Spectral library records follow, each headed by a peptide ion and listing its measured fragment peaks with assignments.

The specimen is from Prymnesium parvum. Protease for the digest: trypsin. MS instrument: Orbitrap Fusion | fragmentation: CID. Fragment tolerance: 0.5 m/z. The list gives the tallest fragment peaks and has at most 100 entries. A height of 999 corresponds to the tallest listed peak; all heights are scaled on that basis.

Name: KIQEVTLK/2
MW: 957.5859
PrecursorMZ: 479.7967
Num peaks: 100
147.13 102 y1
175.19 28
195.16 28
197.20 82
198.10 19
199.11 41
201.19 17
204.09 17
212.17 19
224.16 32 b2-H2O
225.11 49 b2-NH3
227.10 53
242.24 143 b2
243.21 31
246.12 43
248.08 15
256.17 21
260.27 94 y2
284.12 26
288.11 40
325.25 19
333.09 23
334.09 40
335.32 17
341.08 15
341.40 21
342.27 30 a3
346.31 25
352.34 29 b3-H2O
353.18 34 b3-NH3
361.27 115 y3
370.28 29 b3
371.26 27
383.11 29
400.29 17
414.26 15
415.71 43
423.18 28
423.97 18
444.29 60
445.29 114
446.30 19
452.32 24
457.81 41
458.29 24
460.34 150 y4
461.37 44 y4 13C
461.75 17
462.27 244
462.87 48
470.75 219 precursor-H2O^2
471.32 999
471.80 349
472.10 28
472.51 17
474.04 26
496.21 43
496.54 16
497.18 20
499.26 50 b4
500.24 21 b4 13C
503.39 15
553.23 15
558.46 34
571.34 31 y5-H2O
589.36 118 y5
590.32 49 y5 13C
595.18 31
598.37 63 b5
617.36 44
618.45 45
664.42 22
666.38 21
675.37 21
681.46 23 b6-H2O
682.33 14
684.42 18
699.41 100 b6
700.34 127 y6-NH3
700.78 17
701.45 31
713.55 14
716.48 69
717.03 76
717.45 759 y6
718.42 251 y6 13C
732.39 158
733.26 58
733.57 48
754.18 26
755.15 15
777.27 22
784.60 20
794.49 60 b7-H2O
795.46 25
812.50 292 b7
813.47 121
830.57 642 y7
831.52 322 y7 13C
841.55 17
Confidence in the match: 99%

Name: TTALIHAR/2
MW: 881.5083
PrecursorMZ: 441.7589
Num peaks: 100
129.05 110
130.11 91
147.17 58
157.14 119 y1-H2O
175.10 328 y1 or a2
181.06 58
183.05 92
185.12 243 b2-H2O
187.13 273
188.16 60
203.09 309 b2
216.13 63
227.21 96
230.17 534
244.22 97
246.16 233 y2 or a3
249.14 129
251.18 143
256.15 404 b3-H2O
257.17 81
268.19 57
274.15 375 b3
275.05 82
301.17 326
303.15 69
305.19 90 y5^2
305.71 61
312.09 57
313.16 75
329.34 58
340.72 824 y6^2
341.23 382
348.04 60
357.12 61
359.22 209
360.18 67
362.11 62
363.14 65
369.29 64 b4-H2O
370.20 71
378.14 68
383.26 843 y3
384.19 174 y3 13C
384.96 69
385.57 79
387.22 433 b4
388.08 85 b4 13C
391.13 68
391.61 175
403.38 56
405.18 75
406.16 167
410.75 291
411.30 269
411.80 131
412.20 248
414.26 205
419.87 135
420.21 56
420.67 71
423.68 119
424.32 798
425.22 390
427.07 72
430.47 64
431.26 97
432.69 681 precursor-H2O^2
433.22 893
433.69 113
436.33 84
470.30 155
482.24 68 b5-H2O
494.18 72
496.36 999 y4
497.26 197 y4 13C
500.28 117 b5
501.36 57
583.31 303
605.31 65
606.33 61
607.54 64
609.39 505 y5
610.30 130 y5 13C
612.39 66
623.37 80
632.38 65
633.48 56
637.30 110 b6
655.31 137
668.30 252
669.16 122
669.50 81
680.05 69
680.46 922 y6
681.32 276 y6 13C
681.68 61
708.43 105 b7
709.34 68
737.38 93
782.37 61
Confidence in the match: 99%

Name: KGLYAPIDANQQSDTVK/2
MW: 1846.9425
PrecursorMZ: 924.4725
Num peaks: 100
281.12 23
299.19 52 b3
326.34 26
334.35 46
347.22 58 y3
371.18 30
405.20 51
420.28 21
435.32 25
445.24 25
462.31 102 y4 or b4
470.31 39
505.36 88 a5
506.42 37
515.27 48 b5-H2O
516.31 38
532.38 22 y5-NH3
533.33 385 b5
534.31 251
549.39 44 y5
631.34 23
634.34 26
677.34 43 y6
694.30 45
707.88 22
712.60 23
722.92 26
729.70 25
743.48 87 b7
744.38 67
748.41 21
757.71 41
759.17 28
759.72 24
780.06 27
788.42 48 y7-NH3
790.60 26
793.43 42
795.25 34
801.79 37
802.36 27
806.34 29
819.44 32
820.20 25
831.89 27
843.42 30
858.54 216 b8
859.03 50
859.57 184
861.41 102
903.44 38
907.43 91
908.08 30
915.82 113 precursor-H2O^2
916.45 125 precursor-NH3^2
917.13 23
930.45 39
969.46 42
985.50 22
990.58 195 y9
991.44 285
992.06 36
992.57 46
1041.54 27
1048.64 25
1050.47 130
1070.38 28
1105.39 40
1105.74 58
1106.57 96
1107.14 31
1107.66 39
1118.68 21
1119.70 30
1172.74 28
1219.69 24
1234.69 28
1258.64 24
1297.62 21 y12-H2O
1298.60 48
1299.20 42
1299.57 60
1300.74 46
1315.66 400 y12
1316.69 999
1317.70 278
1374.46 23
1386.70 47
1387.72 309
1388.70 93
1444.78 100
1445.73 73
1501.56 25
1502.73 115
1503.70 48
1550.67 39
1686.36 23
1702.89 42 y16-NH3
1703.81 33 y16-NH3 13C
1720.86 44
Confidence in the match: 99%

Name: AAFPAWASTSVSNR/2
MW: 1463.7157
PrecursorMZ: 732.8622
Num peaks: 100
245.07 117
246.11 71
260.05 113
289.15 53 y2
304.15 80
376.22 248 y3
377.27 94
386.29 102
387.26 123 b4
388.15 55
389.20 101
404.24 228
424.24 118
449.17 65
458.18 92 b5
459.24 66
460.34 61
462.23 71
475.21 123 y4
488.00 63
488.37 187
489.24 83
503.29 270
533.33 78
561.20 137
562.28 181 y5
563.28 121
575.18 106
588.33 357
588.78 999 y11^2
589.28 435
616.40 152 a6
617.43 57
628.47 76
644.40 271 b6
645.33 222
646.27 261
647.27 83
653.72 54
662.32 607 y12^2
662.96 258
663.52 65
664.49 85
668.38 67
690.01 61
701.39 127
703.23 70
715.35 261 b7
715.79 227
716.39 202
720.41 292
724.29 446 precursor-H2O^2
724.73 500 precursor-NH3^2
725.42 145
747.24 122
750.35 251 y7
751.37 351
752.39 71
763.37 89
804.60 59
820.45 445
821.45 400 y8
822.35 320
823.24 84
833.88 134
891.47 90
904.49 55
906.48 427
927.99 83
945.49 104
963.58 185
974.54 52
977.06 90
977.53 297
978.09 84
978.59 487
979.58 184
990.60 83
991.61 57
1005.63 57
1007.46 124 y9
1008.52 308
1049.62 259
1050.33 107
1050.68 54
1062.64 95
1063.76 80
1072.43 57
1079.04 62
1079.50 86
1090.65 80
1162.66 140
1175.48 91 y11
1176.63 451 b12
1177.65 217 b12 13C
1191.59 63
1207.58 303
1302.67 58
1303.71 52
1319.60 63
Confidence in the match: 99%